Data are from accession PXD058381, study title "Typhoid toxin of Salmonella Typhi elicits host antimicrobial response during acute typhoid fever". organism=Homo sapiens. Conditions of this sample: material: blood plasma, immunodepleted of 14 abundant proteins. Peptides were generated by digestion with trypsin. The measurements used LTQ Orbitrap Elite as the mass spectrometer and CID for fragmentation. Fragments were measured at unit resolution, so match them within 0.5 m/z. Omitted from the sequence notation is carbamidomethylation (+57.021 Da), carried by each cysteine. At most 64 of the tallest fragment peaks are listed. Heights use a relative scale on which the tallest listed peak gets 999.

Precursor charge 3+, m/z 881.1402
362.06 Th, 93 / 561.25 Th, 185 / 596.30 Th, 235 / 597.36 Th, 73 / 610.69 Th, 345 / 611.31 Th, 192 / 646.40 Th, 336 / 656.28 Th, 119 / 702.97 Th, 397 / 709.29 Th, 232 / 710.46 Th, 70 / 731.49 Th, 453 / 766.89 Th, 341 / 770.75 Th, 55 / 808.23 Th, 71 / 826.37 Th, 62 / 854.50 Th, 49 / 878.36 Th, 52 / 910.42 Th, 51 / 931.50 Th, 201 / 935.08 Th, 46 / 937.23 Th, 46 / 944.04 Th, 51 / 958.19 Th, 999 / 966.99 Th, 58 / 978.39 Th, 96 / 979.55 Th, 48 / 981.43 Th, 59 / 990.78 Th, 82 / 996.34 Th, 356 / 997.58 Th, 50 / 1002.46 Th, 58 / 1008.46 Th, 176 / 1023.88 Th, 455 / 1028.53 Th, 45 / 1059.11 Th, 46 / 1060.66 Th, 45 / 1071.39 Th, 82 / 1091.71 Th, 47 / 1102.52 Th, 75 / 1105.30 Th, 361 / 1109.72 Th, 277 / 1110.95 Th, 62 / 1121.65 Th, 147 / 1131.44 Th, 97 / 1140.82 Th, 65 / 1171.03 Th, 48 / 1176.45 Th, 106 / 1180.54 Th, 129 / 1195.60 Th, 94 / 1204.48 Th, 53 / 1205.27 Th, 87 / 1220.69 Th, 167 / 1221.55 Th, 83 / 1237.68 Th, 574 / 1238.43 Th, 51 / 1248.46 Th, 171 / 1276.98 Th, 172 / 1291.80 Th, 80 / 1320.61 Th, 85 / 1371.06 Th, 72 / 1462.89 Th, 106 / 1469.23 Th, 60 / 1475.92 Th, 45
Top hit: (+27.99)-LHLETDSLALVALGALDTALYAAGSK, moderate; LHLETDS(+27.99)LALVALGALDTALYAAGSK, very low; LHLET(+27.99)DSLALVALGALDTALYAAGSK, very low
Fragment matches (best match): {"362.06": "y4", "561.25": "b10²⁺", "596.30": "y6", "597.36": "y6 isotope", "610.69": "b11²⁺ or y13-H2O²⁺", "646.40": "b12²⁺", "702.97": "b13²⁺", "709.29": "y7", "710.46": "y7 isotope", "731.49": "b14²⁺", "766.89": "b15²⁺", "931.50": "b18²⁺", "944.04": "y20-H2O²⁺", "958.19": "b19-H2O²⁺", "966.99": "b19²⁺", "978.39": "y10-H2O", "996.34": "y10", "1008.46": "b9", "1023.88": "b20²⁺", "1091.71": "y11-H2O", "1105.30": "b21²⁺", "1109.72": "y11", "1121.65": "b10", "1140.82": "b22²⁺", "1176.45": "b23²⁺", "1180.54": "y12", "1195.60": "b24-H2O²⁺", "1220.69": "b11", "1221.55": "b11 isotope", "1237.68": "y13", "1248.46": "b25²⁺", "1291.80": "b12"}